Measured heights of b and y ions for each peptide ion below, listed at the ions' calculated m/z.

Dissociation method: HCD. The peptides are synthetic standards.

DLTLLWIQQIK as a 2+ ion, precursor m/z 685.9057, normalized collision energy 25
147.113 14 y1
229.118 22 b2
260.197 7 y2
330.166 40 b3
388.255 13 y3
408.242 1 y6++
443.250 35 b4
464.784 5 y7++
516.314 25 y4
521.326 3 y8++
556.334 25 b5
571.850 6 y9++
628.392 1 y10++
629.398 40 y5
742.413 11 b6
815.477 100 y6
855.497 4 b7
928.561 52 y7
983.556 1 b8
1041.646 17 y8
1111.615 2 b9
1142.693 11 y9
1224.699 2 b10

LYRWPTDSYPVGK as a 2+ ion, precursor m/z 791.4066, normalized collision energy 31
147.113 20 y1
204.134 82 y2
400.255 100 y4
433.256 19 b3
510.251 12 b8++
563.319 9 y5
591.783 14 b9++
619.335 12 b4
640.309 11 b10++
650.351 17 y6
653.333 10 y11++
932.462 42 b7
1019.495 29 b8
1182.558 94 b9
1378.679 30 b11
1435.700 12 b12

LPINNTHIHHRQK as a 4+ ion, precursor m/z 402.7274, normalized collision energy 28
147.113 4 y1
211.144 11 b2
284.669 4 y4++
353.199 12 y5++
409.741 7 y6++
466.588 15 y11+++
478.270 9 y7++
498.939 100 y12+++
528.794 7 y8++
568.331 8 y4
585.816 15 y9++
642.837 79 y10++
699.379 23 y11++
705.390 10 y5

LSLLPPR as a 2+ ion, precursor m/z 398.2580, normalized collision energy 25
175.119 9 y1
201.123 23 b2
241.658 2 y4++
272.172 2 y2
298.200 1 y5++
314.207 16 b3
341.716 1 y6++
369.224 100 y3
427.292 2 b4
482.309 41 y4
595.393 50 y5
682.425 41 y6

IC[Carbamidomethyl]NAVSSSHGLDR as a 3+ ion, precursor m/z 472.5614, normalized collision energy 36
175.119 30 y1
274.122 13 b2
290.146 4 y2
299.159 16 y5++
342.675 7 y6++
386.191 9 y7++
388.165 3 b3
403.230 4 y3
429.707 26 y8++
459.202 3 b4
460.251 37 y4
479.241 10 y9++
514.760 5 y10++
563.769 1 b11++
571.781 2 y11++
597.310 20 y5
651.796 1 y12++
684.342 17 y6
771.374 27 y7
858.406 100 y8
957.475 29 y9
1028.512 12 y10
1142.555 2 y11

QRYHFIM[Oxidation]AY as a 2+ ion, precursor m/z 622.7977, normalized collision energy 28
182.081 10 y1
253.118 8 y2
285.167 4 b2
293.148 6 b4++
366.682 30 b5++
400.154 19 y3
423.224 30 b6++
448.230 3 b3
496.742 100 b7++
513.238 5 y4
532.261 40 b8++
585.289 31 b4
660.306 2 y5
732.358 24 b5
797.365 2 y6
845.442 34 b6
960.428 2 y7
992.477 5 b7
1063.514 1 b8

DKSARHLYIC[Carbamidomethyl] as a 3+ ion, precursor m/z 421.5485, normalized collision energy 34
179.048 100 y1
244.129 2 b2
279.653 1 b5++
292.133 6 y2
331.161 1 b3
348.183 8 b6++
404.725 48 b7++
486.257 44 b8++
542.799 4 b9++
558.299 2 b5
695.358 4 b6
705.339 1 y5
808.442 5 b7
971.506 5 b8

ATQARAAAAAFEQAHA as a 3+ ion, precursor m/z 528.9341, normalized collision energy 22
173.092 23 b2
264.648 2 b5++
298.151 9 y3
300.167 5 b6++
301.151 3 b3
335.685 23 b7++
371.204 53 b8++
387.182 61 y7++
406.722 52 b9++
422.701 18 y8++
458.220 9 y9++
528.289 100 b5
599.326 7 b6
607.307 5 y12++
642.826 37 y13++
670.363 20 b7
706.855 91 y14++
741.400 39 b8
748.374 14 b15++
757.379 11 y15++
773.358 57 y7
812.437 64 b9
844.395 24 y8
915.432 11 y9

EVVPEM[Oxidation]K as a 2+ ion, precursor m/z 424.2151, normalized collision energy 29
147.113 70 y1
229.118 24 b2
260.625 29 y4++
294.148 30 y2
328.187 2 b3
520.244 100 y4
619.312 16 y5

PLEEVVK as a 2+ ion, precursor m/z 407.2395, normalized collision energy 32
147.113 60 y1
211.144 40 b2
246.181 48 y2
340.187 30 b3
345.250 19 y3
469.229 71 b4
474.292 20 y4
568.298 31 b5
603.335 78 y5
667.366 3 b6
716.419 100 y6

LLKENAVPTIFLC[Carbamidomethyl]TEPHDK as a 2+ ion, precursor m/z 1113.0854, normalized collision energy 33
484.313 23 b4
496.251 56 y4
669.393 19 b6
726.342 5 y6
768.461 46 b7
886.372 13 y7
999.456 7 y8
1000.001 5 y17++
1079.646 5 b10
1146.525 23 y9
1457.709 100 y12
1556.778 7 y13

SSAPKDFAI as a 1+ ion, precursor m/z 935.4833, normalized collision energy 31
246.108 6 b3
471.256 6 b5
586.283 37 b6
593.329 9 y5
690.382 100 y6
733.352 45 b7
761.419 16 y7
804.389 35 b8